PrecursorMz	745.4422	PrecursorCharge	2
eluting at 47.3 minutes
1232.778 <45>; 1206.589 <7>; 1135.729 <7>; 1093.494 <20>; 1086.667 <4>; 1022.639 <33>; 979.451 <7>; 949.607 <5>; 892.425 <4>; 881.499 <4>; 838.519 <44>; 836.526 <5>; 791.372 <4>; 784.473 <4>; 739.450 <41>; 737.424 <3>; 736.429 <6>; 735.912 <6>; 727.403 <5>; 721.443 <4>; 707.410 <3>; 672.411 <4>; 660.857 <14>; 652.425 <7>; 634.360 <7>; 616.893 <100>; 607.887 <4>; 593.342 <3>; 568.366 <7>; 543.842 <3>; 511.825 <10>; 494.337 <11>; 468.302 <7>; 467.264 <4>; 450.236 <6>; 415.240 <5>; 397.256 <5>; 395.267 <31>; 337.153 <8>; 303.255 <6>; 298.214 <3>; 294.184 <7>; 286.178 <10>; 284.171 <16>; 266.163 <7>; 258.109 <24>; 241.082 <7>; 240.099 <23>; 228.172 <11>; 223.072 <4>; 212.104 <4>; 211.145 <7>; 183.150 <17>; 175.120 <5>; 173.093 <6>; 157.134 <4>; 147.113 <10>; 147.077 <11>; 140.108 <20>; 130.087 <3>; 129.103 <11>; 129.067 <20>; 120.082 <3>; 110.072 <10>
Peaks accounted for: 147.11: y1; 284.17: y2; 397.26: y3; 739.45: y6; 838.52: y7; 1022.64: y8; 511.83: y8^2; 1135.73: y9; 568.37: y9^2; 1232.78: y10; 616.89: y10^2; 258.11: b2; 129.10: y1-H2O; 130.09: y1-NH3; 266.16: y2-H2O; 721.44: y6-H2O; 607.89: y10-H2O^2; 672.41: y11-NH3^2; 240.10: b2-H2O; 241.08: b2-NH3; 337.15: b3-H2O; 450.24: b4-H2O; 634.36: b5-H2O; 183.15: internal PL-CO; 211.15: internal PL; 298.21: internal LK[Propionyl]; 395.27: internal PLK[Propionyl]; 494.34: internal PLK[Propionyl]V; 110.07: imm(H)
Leading candidate: EQPLK[Propionyl]VSK[Propionyl]ALHK, probability 90%
PTMs: propionylation on K5 and propionylation on K8; Precursor error: +2.3 ppm; Share of listed intensity explained: 68%; Backbone bonds with an ion: 8 of 11; Protein's organism: Bos taurus; Measured neutral mass: 1488.870 Da

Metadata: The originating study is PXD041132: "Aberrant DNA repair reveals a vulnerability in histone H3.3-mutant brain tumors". Organism: Homo sapiens. Recorded for this sample: strain: U2OS; material: cells (histone gel bands from total extract). The protease used was trypsin. Acquisition: HCD on Q Exactive HF.